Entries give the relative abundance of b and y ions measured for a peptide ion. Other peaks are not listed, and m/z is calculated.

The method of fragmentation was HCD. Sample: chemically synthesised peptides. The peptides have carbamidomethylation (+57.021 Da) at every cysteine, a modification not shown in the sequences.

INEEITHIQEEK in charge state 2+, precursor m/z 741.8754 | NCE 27
147.113	167	y1
228.134	413	b2
276.155	287	y2
357.177	262	b3
405.198	147	y3
442.727	15	y7 2+
486.219	401	b4
499.269	38	y8 2+
533.257	270	y4
563.791	117	y9 2+
599.304	87	b5
604.301	23	b10 2+
628.312	428	y10 2+
646.341	257	y5
668.823	51	b11 2+
685.333	999	y11 2+
700.351	44	b6
783.400	375	y6
837.410	135	b7
884.447	861	y7
950.494	204	b8
997.531	412	y8
1078.553	133	b9
1126.574	322	y9
1207.595	224	b10
1255.616	410	y10
1336.638	176	b11
1369.659	97	y11

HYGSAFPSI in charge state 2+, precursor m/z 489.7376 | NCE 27
110.071	79	immonium H
132.102	383	y1
219.134	73	y2
301.130	102	b2
316.187	499	y3
358.151	27	b3
380.674	36	b7 2+
516.220	223	b5
663.289	999	b6
847.373	133	b8

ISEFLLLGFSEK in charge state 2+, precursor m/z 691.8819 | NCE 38
147.113	248	y1
201.123	371	b2
276.155	122	y2
330.166	171	b3
363.187	548	y3
477.234	292	b4
510.256	331	y4
567.277	999	y5
590.318	127	b5
680.361	775	y6
793.445	636	y7
906.529	336	y8
1053.598	174	y9
1182.641	116	y10
1269.672	154	y11

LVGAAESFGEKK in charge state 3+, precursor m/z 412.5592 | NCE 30
147.113	470	y1
213.160	369	b2
275.208	401	y2
348.190	61	y6 2+
448.230	588	y8 2+
461.272	411	y4
483.748	295	y9 2+
512.259	942	y10 2+
561.793	232	y11 2+
608.340	372	y5
695.372	999	y6
824.415	569	y7
895.452	617	y8
1023.511	167	y10

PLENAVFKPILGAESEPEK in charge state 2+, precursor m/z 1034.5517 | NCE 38
147.113	178	y1
211.144	478	b2
276.155	86	y2
340.187	466	b3
373.208	999	y3
454.230	304	b4
480.238	103	y9 2+
502.251	40	y4
525.267	674	b5
589.283	166	y5
624.335	253	b6
640.374	11	b12 2+
718.325	78	y6
771.404	69	b7
789.362	59	y7
846.384	217	y8
899.499	48	b8
959.468	165	y9
1072.552	101	y10
1109.635	15	b10
1169.605	542	y11
1222.719	10	b11
1297.700	100	y12
1444.768	126	y13
1543.837	32	y14
1614.874	11	y15

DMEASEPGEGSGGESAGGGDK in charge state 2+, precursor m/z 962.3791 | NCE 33
147.113	11	y1
247.075	220	b2
262.140	9	y2
319.161	19	y3
376.117	330	b3
376.183	33	y4
433.204	104	y5
447.154	147	b4
504.241	58	y6
534.186	60	b5
591.273	131	y7
631.268	343	y15 2+
663.229	34	b6
695.789	9	y16 2+
720.316	24	y8
777.337	48	y9
834.359	110	y10
921.391	60	y11
946.346	5	b9
978.412	233	y12
1107.455	57	y13
1164.476	93	y14
1261.529	999	y15
1390.572	39	y16
1477.604	60	y17
1548.641	14	y18

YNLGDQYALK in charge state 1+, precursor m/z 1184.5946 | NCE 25
147.113	49	y1
260.197	48	y2
278.114	122	b2
331.234	148	y3
391.198	53	b3
494.297	625	y4
563.246	137	b5
622.356	999	y5
691.305	230	b6
737.383	189	y6
794.404	370	y7
854.368	384	b7
907.488	435	y8
925.405	579	b8
1038.489	415	b9

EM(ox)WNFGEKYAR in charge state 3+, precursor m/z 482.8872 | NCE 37
175.119	871	y1
246.156	325	y2
362.193	380	y6 2+
409.219	999	y3
435.727	468	y7 2+
492.749	224	y8 2+
537.314	580	y4
585.788	93	y9 2+
666.357	181	y5
723.378	908	y6
870.447	488	y7
984.490	279	y8

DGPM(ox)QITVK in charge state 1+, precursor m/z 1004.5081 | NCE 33
147.113	143	y1
270.108	268	b3
347.229	588	y3
417.144	587	b4
460.313	549	y4
545.202	999	b5
588.372	306	y5
658.286	321	b6
759.334	191	b7
832.460	265	y7
889.481	451	y8

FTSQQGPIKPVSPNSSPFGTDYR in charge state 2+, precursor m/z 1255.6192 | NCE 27
175.119	77	y1
338.182	999	y2
453.209	41	y3
592.273	72	b5
611.278	55	y5
649.294	79	b6
855.400	185	y7
859.431	162	b8
959.987	120	y18 2+
987.526	260	b9
1029.464	73	y9
1131.561	91	y21 2+
1183.647	169	b11
1240.559	283	y11
1270.679	133	b12
1327.591	214	y12
1523.713	762	y14
1651.807	125	y15
1861.944	41	y17

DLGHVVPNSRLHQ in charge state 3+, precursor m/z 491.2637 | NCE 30
147.076	146	y1
212.103	27	b4 2+
229.118	189	b2
261.637	6	b5 2+
284.135	66	y2
286.140	43	b3
311.171	12	b6 2+
320.680	18	y5 2+
359.698	8	b7 2+
377.701	10	y6 2+
397.219	21	y3
416.719	7	b8 2+
423.199	392	b4
426.228	999	y7 2+
475.762	343	y8 2+
522.267	279	b5
525.296	218	y9 2+
538.286	172	b10 2+
553.320	23	y4
593.826	158	y10 2+
594.828	279	b11 2+
621.336	269	b6
622.336	367	y11 2+
640.353	76	y5
663.357	498	b12 2+
754.395	78	y6
851.448	527	y7
950.517	124	y8
1049.585	65	y9
1188.648	22	b11

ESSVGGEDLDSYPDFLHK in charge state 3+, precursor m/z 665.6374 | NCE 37
147.113	113	y1
217.082	115	b2
284.172	774	y2
304.114	89	b3
330.179	6	y5 2+
378.706	153	y6 2+
397.256	192	y3
403.182	18	b4
460.237	6	y7 2+
517.225	6	b6
544.324	272	y4
561.267	7	y9 2+
617.809	7	y10 2+
646.268	11	b7
659.351	111	y5
756.404	999	y6
761.295	44	b8
919.467	134	y7
1006.499	209	y8
1121.526	233	y9
1234.610	38	y10
1349.637	32	y11
1592.723	9	y14